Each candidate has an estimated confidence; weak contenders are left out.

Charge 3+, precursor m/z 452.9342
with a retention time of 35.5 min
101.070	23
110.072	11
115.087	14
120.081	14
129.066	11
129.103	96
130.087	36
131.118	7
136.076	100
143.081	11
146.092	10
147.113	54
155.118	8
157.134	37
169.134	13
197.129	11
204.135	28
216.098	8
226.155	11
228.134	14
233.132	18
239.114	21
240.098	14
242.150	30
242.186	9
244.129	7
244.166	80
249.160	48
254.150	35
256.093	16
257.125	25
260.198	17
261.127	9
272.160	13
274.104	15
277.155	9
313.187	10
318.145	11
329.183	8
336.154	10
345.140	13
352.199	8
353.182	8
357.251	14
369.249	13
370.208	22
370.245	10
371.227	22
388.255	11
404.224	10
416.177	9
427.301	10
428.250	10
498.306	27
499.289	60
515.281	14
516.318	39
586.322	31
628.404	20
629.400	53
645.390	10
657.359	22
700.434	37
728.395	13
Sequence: LKDSAAAALQQIK
Confidence: 99%
Close rivals: none in contention
Modifications: none
Matched intensity: 47%
Backbone bonds with an ion: 9 of 12
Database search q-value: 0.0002
Precursor neutral mass: 1355.781 Da
Order not shown by the fragments: L1-K2, D3-A5
Fragment assignments:
101.070	23 "imm(Q)"
110.072	11 "?"
115.087	14 "?"
120.081	14 "?"
129.066	11 "?"
129.103	96 "y1-H2O"
130.087	36 "y1-NH3"
131.118	7 "?"
136.076	100 "?"
143.081	11 "?"
146.092	10 "?"
147.113	54 "y1"
155.118	8 "?"
157.134	37 "?"
169.134	13 "?"
197.129	11 "?"
204.135	28 "?"
216.098	8 "?"
226.155	11 "?"
228.134	14 "?"
233.132	18 "?"
239.114	21 "?"
240.098	14 "?"
242.150	30 "?"
242.186	9 "b2"
244.129	7 "?"
244.166	80 "?"
249.160	48 "?"
254.150	35 "?"
256.093	16 "int. DSA-H2O"
257.125	25 "?"
260.198	17 "y2"
261.127	9 "?"
272.160	13 "?"
274.104	15 "int. DSA"
277.155	9 "?"
313.187	10 "int. ALQ"
318.145	11 "?"
329.183	8 "b7^2"
336.154	10 "?"
345.140	13 "int. DSAA"
352.199	8 "?"
353.182	8 "?"
357.251	14 "?"
369.249	13 "?"
370.208	22 "int. LQQ"
370.245	10 "y3-H2O"
371.227	22 "y3-NH3"
388.255	11 "y3"
404.224	10 "?"
416.177	9 "?"
427.301	10 "?"
428.250	10 "?"
498.306	27 "y4-H2O"
499.289	60 "y4-NH3"
515.281	14 "b5"
516.318	39 "y4"
586.322	31 "b6"
628.404	20 "?"
629.400	53 "y5"
645.390	10 "?"
657.359	22 "b7"
700.434	37 "y6"
728.395	13 "b8"

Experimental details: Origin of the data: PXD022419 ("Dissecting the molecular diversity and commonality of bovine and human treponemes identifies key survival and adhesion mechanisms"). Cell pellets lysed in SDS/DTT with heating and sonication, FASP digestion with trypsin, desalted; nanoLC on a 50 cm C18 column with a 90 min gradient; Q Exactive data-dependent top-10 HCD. enzyme=trypsin. The mass spectrometer used for acquisition was Q Exactive.